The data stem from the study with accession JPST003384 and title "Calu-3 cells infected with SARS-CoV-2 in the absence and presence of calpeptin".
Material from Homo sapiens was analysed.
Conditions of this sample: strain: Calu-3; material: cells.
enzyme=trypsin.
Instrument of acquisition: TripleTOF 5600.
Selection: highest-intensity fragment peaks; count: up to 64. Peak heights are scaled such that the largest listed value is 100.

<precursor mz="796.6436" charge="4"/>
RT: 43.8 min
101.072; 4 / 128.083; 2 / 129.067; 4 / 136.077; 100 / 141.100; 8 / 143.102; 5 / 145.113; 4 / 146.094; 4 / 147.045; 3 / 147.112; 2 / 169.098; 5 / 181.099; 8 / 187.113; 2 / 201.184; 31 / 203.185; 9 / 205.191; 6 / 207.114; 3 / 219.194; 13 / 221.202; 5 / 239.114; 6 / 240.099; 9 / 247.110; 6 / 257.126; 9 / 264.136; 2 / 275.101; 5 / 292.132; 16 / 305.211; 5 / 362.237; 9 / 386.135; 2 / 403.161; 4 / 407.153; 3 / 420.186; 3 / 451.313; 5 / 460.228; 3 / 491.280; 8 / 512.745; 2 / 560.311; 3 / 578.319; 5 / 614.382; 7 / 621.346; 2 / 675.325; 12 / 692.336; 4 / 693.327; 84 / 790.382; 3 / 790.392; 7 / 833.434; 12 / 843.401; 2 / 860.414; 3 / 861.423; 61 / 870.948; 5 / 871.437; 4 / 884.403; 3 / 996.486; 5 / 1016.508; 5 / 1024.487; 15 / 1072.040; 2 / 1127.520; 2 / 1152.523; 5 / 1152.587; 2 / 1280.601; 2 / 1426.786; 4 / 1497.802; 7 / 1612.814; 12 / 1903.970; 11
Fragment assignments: 101.072 = immonium Q, 136.077 = immonium Y, 169.098 = int. PA, 257.126 = int. QQ, 264.136 = int. YQ-CO, 292.132 = int. YQ, 362.237 = b1, 420.186 = int. YQQ, 451.313 = y1, 491.280 = b2, 578.319 = b3, 614.382 = y2, 621.346 = y7(2+), 675.325 = b4-H2O, 693.327 = b4, 790.392 = b5, 833.434 = a6, 843.401 = b6-H2O, 861.423 = b6, 870.948 = y12(2+), 1016.508 = y14(2+), 1024.487 = b7, 1072.040 = y15-NH3(2+), 1280.601 = b9, 1426.786 = y9, 1497.802 = y10, 1612.814 = y11, 1903.970 = y13
Rank 1: [iTRAQ8plex]-GESDPAYQQYQDAANNLREDYK[iTRAQ8plex]
P(correct): 99%
Mods: an iTRAQ 8-plex tag on the N-terminus and an iTRAQ 8-plex tag on K22
Chemical formula: C123[13C]14H207N37[15N]2O48
Bonds covered: 16 of 21
From protein: Protein disulfide-isomerase A4 (PDIA4, P13667)
Residues the ladder does not order: A14-N15, N16-D20